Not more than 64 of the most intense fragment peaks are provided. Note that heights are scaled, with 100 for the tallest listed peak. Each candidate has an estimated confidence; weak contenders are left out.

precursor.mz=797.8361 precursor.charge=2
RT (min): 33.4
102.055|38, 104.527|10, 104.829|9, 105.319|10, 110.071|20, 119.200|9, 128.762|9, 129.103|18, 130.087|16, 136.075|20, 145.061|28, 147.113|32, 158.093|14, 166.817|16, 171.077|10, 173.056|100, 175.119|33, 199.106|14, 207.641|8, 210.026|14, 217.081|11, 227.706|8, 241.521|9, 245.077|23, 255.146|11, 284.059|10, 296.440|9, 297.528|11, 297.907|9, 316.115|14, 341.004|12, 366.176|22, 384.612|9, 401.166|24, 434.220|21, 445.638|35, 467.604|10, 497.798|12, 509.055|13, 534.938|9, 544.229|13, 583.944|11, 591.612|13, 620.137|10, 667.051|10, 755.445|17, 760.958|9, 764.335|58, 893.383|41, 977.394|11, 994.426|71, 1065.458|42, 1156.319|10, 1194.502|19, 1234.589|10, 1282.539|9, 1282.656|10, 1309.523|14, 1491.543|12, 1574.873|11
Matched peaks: 175.119: y1, 434.220: y4, 764.335: y7, 893.383: y8, 994.426: y9, 1065.458: y10, 1194.502: y11, 1309.523: y12, 173.056: b1, 401.166: b3, 158.093: y1-NH3, 977.394: y9-NH3, 145.061: a1, 217.081: int. ES, 245.077: int. DE, 316.115: int. DEA, 102.055: immonium E
Putative peptide: (carb)-ELDEATESNEAMGR (confident)
Modified residues: carbamylation on the N-terminus
Formula: C61H99N19O29S
Precursor mass error: -0.0 ppm
Explained intensity: 51%
Organism: Homo sapiens
Neutral mass: 1593.658 Da

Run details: This sample is of Homo sapiens origin. Recorded for this sample: clinical group: histologically normal; time: adult; material: adrenal gland; extract: basic reversed-phase peptide fractionation; method: basic reversed-phase fractionation, LTQ Orbitrap Velos; fraction: 35. The digest was prepared with trypsin. Fragmented using HCD.